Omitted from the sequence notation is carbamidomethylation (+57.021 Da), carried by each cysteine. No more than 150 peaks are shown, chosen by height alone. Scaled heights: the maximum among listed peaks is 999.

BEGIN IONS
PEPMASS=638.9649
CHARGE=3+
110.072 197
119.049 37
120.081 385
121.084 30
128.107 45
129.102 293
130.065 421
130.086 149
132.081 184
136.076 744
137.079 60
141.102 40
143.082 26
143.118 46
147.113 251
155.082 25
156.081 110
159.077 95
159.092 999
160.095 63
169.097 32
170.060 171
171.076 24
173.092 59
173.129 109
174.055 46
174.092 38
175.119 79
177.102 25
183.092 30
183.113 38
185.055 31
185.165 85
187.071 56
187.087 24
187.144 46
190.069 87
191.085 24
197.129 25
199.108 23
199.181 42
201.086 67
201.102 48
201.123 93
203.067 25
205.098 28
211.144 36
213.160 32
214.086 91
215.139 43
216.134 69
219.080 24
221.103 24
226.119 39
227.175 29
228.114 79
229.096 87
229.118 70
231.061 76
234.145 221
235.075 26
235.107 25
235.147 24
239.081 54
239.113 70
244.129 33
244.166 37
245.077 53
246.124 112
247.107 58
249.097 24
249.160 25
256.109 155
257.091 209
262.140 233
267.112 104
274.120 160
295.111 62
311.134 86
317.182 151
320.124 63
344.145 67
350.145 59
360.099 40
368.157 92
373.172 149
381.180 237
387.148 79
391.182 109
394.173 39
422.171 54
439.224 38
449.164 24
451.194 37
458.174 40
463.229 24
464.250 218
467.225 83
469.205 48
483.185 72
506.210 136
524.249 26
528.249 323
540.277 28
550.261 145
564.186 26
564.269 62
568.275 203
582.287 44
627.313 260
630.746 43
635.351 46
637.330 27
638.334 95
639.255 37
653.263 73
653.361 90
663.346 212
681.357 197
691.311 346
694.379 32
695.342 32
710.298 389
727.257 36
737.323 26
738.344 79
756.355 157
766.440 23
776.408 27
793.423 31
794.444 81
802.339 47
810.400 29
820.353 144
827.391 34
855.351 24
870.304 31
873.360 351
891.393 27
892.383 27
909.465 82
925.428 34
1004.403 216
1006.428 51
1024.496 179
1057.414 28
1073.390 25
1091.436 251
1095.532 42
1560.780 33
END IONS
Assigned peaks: y1+ = 147.113, y2+ = 234.145, y3+ = 381.180, y4+ = 528.249, y5+ = 691.311, y6+ = 820.353, y7+ = 891.393, y8+ = 1006.428, b2+ = 201.123, b4+ = 467.225, b5+ = 568.275, b6+ = 681.357, b7+ = 794.444, b8+ = 909.465, b9+ = 1024.496, b10+ = 1095.532, y1-H2O+ = 129.102, y1-NH3+ = 130.086, y2-H2O+ = 216.134, y3-CH4SO+ = 317.182, y4-CH4SO+ = 464.250, y5-CH4SO+ = 627.313, y6-CH4SO+ = 756.355, y6-H2O+ = 802.339, y7-CH4SO+ = 827.391, b2-H2O+ = 183.113, b5-H2O+ = 550.261, b6-H2O+ = 663.346, a2+ = 173.129, a5+ = 540.277, a6+ = 653.361, int LDD = 344.145, int TEH-H2O = 350.145, int TEH = 368.157, int YFM[Oxidation] = 458.174, int TEHT = 469.205, H immonium = 110.072, F immonium = 120.081, Y immonium = 136.076, F immonium isotope = 121.084, Y immonium isotope = 137.079, y2+ isotope = 235.147
Interpretation: VTEHTILDDAEYFM[Oxidation]SK
Chance of being right: 99%
Other candidates: none
PTMs: oxidation on M14 | Mass error: +0.6 ppm | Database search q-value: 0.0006 | Neutral mass: 1913.873 Da | Stretches of unproven order: V1-T2, E3-H4

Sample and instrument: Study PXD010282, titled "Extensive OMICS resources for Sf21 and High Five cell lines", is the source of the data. Organisms in this study: Spodoptera frugiperda and Trichoplusia ni. Experimental condition: strain: Sf21; material: cells; extract: tryptic peptides, high pH reversed-phase prefractionated; method: MaxQuant Andromeda peak list, HCD FTMS. The sample was digested using trypsin. Where isotope peaks gave a fragment's charge, it was converted to its singly charged m/z.